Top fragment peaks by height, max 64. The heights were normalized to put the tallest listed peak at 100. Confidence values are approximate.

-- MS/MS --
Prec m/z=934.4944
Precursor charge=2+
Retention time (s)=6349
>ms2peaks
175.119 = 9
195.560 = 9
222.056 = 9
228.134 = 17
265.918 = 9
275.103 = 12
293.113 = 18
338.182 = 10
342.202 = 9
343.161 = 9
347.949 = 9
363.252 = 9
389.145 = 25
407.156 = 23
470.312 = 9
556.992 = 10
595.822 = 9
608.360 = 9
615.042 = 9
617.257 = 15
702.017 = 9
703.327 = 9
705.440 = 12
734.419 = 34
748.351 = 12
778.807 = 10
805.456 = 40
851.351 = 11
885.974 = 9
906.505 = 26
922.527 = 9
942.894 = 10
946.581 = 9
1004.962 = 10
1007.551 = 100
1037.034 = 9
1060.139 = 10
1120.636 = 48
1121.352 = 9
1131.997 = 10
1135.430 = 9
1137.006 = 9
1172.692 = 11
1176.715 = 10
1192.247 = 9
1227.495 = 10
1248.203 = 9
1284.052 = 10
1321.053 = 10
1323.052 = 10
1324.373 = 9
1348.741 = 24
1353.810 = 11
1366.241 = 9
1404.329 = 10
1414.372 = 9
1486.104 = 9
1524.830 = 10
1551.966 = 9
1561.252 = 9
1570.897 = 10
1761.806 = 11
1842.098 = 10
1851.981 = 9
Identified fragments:
- y1 +R, 175.119
- y2 +Y, 338.182
- y6, 734.419
- y7 +A, 805.456
- y8 +T, 906.505
- y9 +T, 1007.551
- y10 +I, 1120.636
- y12 +DL, 1348.741
- b2 +EY, 293.113
- b3 +N, 407.156
- b6 +LDL, 748.351
- y11-H2O 2+, 608.360
- b2-H2O, 275.103
- b3-H2O, 389.145
- b5-H2O, 617.257
- NL internal, 228.134
- LDL internal, 342.202
- NLD internal, 343.161
Proposed peptide: EYNLDLITTAPTVVYR
Probability: 0.99
Molecular formula: C85H134N20O27 | Calculated mass: 1866.9727 Da | Error: +0.8 ppm | Share of listed intensity explained: 50% | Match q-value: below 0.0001 | Order taken from the database: E1-Y2, D5-L6, P11-V14

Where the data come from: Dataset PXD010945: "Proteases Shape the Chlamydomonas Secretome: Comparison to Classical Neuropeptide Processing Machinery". In terms of species, the sample is from Chlamydomonas reinhardtii. Conditions of this sample: material: soluble secretome of mating gametes; extract: SDS-PAGE gel slice, tryptic digest. The peptides come from proteins digested with trypsin. Spectra from Orbitrap Fusion.